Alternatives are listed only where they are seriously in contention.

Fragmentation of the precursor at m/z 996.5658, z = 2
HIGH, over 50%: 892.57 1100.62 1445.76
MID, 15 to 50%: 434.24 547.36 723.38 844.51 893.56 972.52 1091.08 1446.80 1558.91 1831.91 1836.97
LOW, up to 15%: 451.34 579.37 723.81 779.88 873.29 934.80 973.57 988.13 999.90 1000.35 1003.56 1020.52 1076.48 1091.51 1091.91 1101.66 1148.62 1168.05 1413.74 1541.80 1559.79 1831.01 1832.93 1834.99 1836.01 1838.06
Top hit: (tmtpro)-ELPSLQQPSEQK(tmtpro) - almost certain
Modified residues: a TMTpro tag on the N-terminus and a TMTpro tag on K12 | Calculated monoisotopic mass: 1991.1185 Da | Error: -0.7 ppm | Explained intensity: 75% | Bond coverage: 7 of 11 | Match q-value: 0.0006 | Protein match: Extracellular matrix protein 1 (ECM1, A0A5K1UPK1) | Protein positions: 143-154 | Species: Macaca mulatta | Observed mass: 1991.117 Da | Residues whose order the peaks leave open: P3-L5, P8-E10
Fragment matches:
  451.34 y1
  579.37 y2
  892.57 y5
  1020.52 y6
  1148.62 y7
  1445.76 y10
  723.38 y10 2+
  1558.91 y11
  779.88 y11 2+
  434.24 b1
  547.36 b2
  844.51 b5
  972.52 b6
  1100.62 b7
  1413.74 b10
  1541.80 b11
  1003.56 y6-NH3
  893.56 y5 13C
  973.57 b6 13C
  1101.66 b7 13C
  1446.80 y10 13C
  1559.79 y11 13C

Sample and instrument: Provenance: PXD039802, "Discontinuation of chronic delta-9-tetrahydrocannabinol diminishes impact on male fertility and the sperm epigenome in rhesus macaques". Species of origin: Macaca mulatta. Conditions of this sample: run type: fraction series; material: seminal fluid; mixed conditions: pre-THC, moderate THC, heavy THC and post-discontinuation samples plus pooled reference. Enzyme: trypsin. Measurements were performed with Orbitrap Fusion as the instrument. The fragment scans are low resolution (about ±0.5 m/z).